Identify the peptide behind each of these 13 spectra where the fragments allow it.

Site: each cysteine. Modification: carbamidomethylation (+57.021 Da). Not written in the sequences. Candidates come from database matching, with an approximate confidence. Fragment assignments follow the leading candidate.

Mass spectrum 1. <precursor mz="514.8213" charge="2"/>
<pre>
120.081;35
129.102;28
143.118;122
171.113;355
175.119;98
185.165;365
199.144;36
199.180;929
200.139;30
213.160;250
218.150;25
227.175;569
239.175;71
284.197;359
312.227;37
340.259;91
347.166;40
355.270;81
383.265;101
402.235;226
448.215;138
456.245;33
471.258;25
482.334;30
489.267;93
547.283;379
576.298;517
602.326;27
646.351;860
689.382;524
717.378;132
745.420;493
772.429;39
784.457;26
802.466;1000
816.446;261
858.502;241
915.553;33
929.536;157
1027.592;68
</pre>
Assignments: none
Match: not identified
Precursor neutral mass: 1027.628 Da

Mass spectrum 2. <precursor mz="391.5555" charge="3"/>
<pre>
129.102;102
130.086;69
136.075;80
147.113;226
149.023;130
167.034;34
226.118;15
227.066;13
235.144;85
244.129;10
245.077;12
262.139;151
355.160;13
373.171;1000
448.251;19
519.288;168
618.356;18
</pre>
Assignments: none
Match: unknown
Precursor neutral mass: 1171.645 Da

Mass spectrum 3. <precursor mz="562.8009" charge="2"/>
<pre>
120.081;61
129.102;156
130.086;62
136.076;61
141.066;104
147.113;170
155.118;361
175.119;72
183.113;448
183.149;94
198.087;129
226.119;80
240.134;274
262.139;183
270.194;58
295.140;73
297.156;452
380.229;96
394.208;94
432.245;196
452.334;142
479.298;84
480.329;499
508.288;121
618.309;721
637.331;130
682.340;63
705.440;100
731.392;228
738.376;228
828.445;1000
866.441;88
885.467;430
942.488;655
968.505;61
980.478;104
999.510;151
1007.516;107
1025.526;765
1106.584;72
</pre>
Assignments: none
Match: unknown
Precursor neutral mass: 1123.587 Da

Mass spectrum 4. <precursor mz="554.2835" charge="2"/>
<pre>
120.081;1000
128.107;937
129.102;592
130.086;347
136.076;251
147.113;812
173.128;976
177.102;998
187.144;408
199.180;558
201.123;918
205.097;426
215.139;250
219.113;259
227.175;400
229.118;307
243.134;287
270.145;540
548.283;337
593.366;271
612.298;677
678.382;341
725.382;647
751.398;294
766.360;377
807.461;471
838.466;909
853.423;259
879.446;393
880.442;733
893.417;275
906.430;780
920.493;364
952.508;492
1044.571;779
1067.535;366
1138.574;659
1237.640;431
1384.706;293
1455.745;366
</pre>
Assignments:
147.11	y1
766.36	y6
879.45	y7
229.12	b2
129.10	y1-H2O
130.09	y1-NH3
201.12	a2
120.08	imm. F
Match: DLLEEDFVK, fair
Precursor neutral mass: 1106.552 Da

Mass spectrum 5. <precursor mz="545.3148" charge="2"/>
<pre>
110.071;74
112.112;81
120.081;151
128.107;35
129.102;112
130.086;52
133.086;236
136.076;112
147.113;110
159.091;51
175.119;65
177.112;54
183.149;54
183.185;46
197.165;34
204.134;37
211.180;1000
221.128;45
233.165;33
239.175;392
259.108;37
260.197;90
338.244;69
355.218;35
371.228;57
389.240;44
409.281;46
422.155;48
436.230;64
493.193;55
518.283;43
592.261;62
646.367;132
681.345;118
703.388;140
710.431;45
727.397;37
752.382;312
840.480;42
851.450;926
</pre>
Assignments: none
Match: unknown
Precursor neutral mass: 1088.615 Da

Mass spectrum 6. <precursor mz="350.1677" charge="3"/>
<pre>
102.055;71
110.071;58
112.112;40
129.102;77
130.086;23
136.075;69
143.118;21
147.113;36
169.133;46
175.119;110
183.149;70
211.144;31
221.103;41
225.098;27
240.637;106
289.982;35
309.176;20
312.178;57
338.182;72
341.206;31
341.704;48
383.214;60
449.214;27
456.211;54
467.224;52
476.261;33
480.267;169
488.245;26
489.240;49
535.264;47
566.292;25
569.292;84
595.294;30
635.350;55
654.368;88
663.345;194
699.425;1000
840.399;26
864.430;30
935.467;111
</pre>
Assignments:
175.12	y1
338.18	y2
467.22	y3
566.29	y4
663.35	y5
449.21	y3-H2O
102.06	imm. E
110.07	imm. H
136.08	imm. Y
Match: M(ox)THPVEYR, good
Modifications: oxidation on M1
Calculated mass: 1047.4808 Da
Precursor neutral mass: 1047.481 Da
Residues the ladder does not order: M1-H3

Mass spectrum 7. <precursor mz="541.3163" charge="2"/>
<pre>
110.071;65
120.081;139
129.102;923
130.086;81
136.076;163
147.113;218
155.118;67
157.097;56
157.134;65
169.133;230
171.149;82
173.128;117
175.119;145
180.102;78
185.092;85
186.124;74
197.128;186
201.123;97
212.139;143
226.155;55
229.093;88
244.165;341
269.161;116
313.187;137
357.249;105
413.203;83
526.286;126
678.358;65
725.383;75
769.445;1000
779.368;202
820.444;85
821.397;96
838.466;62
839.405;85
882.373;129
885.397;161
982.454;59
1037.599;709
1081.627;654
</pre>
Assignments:
147.11	y1
244.17	y2
357.25	y3
725.38	b6
838.47	b7
129.10	y1-H2O
130.09	y1-NH3
226.16	y2-H2O
1081.63	p
Match: KLEPEQLPK, fair
Precursor neutral mass: 1080.618 Da

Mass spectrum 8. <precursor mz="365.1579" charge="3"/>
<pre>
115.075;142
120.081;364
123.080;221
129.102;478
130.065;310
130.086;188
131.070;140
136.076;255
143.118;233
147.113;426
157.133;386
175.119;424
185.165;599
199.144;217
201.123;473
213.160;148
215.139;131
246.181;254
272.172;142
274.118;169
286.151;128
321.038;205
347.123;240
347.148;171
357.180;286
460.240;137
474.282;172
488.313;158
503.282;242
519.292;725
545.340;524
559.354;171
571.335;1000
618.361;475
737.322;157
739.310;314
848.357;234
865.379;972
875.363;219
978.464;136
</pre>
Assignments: none
Match: no peptide assigned
Precursor neutral mass: 1092.452 Da

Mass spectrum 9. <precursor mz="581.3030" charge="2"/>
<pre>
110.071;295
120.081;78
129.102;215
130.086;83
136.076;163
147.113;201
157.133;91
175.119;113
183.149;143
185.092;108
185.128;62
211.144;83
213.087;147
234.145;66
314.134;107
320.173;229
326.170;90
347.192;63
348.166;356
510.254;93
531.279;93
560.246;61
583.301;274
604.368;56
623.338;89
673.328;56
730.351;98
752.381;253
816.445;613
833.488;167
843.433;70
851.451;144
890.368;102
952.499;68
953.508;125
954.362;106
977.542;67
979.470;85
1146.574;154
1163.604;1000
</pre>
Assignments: none
Match: no confident match
Precursor neutral mass: 1160.591 Da

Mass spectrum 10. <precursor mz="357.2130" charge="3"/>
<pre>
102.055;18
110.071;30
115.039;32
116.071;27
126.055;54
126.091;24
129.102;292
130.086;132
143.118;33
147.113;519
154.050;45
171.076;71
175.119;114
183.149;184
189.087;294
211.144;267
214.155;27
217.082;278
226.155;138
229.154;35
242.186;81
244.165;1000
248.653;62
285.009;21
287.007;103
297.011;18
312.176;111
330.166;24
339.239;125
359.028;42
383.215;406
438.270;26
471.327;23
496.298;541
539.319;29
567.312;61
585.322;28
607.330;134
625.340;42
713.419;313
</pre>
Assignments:
175.12	y1
312.18	y2
496.30	y4
248.65	y4 2+
129.10	b2 2+
214.16	b4 2+
110.07	imm. H
Match: KKAVM(ox)ALHR, speculative
Precursor neutral mass: 1068.617 Da

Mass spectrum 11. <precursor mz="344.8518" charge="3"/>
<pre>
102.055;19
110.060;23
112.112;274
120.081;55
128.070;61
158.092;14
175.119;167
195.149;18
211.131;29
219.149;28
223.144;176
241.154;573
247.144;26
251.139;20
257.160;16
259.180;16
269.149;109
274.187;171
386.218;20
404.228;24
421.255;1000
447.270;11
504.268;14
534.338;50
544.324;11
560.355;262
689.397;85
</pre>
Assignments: none
Match: none found
Precursor neutral mass: 1031.534 Da

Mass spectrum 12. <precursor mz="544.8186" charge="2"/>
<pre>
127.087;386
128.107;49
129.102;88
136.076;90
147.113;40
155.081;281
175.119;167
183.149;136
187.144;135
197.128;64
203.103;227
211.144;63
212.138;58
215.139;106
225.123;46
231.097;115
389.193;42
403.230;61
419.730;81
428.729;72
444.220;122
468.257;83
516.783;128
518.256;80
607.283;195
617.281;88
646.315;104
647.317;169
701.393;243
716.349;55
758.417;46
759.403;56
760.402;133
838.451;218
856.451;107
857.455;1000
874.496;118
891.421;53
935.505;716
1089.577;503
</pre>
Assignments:
147.11	y1
403.23	y3
874.50	y8
215.14	b2
129.10	y1-H2O
197.13	b2-H2O
187.14	a2
Match: TLSSIALQQK, speculative
Precursor neutral mass: 1087.623 Da

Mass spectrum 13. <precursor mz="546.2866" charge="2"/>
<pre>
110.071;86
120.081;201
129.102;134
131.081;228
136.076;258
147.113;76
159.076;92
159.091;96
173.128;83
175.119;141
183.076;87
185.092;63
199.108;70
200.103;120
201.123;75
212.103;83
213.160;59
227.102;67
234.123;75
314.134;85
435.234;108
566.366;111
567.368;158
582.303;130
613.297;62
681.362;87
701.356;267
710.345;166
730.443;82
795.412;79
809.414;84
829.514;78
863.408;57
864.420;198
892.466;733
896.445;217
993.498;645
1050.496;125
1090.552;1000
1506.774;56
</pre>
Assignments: none
Match: none found
Precursor neutral mass: 1090.559 Da

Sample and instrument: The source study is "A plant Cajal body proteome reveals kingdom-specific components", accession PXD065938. The sample originates from Nicotiana benthamiana. Enzyme used for proteolysis: trypsin. Fragment peaks have been charge-reduced to 1+ wherever their charge could be determined.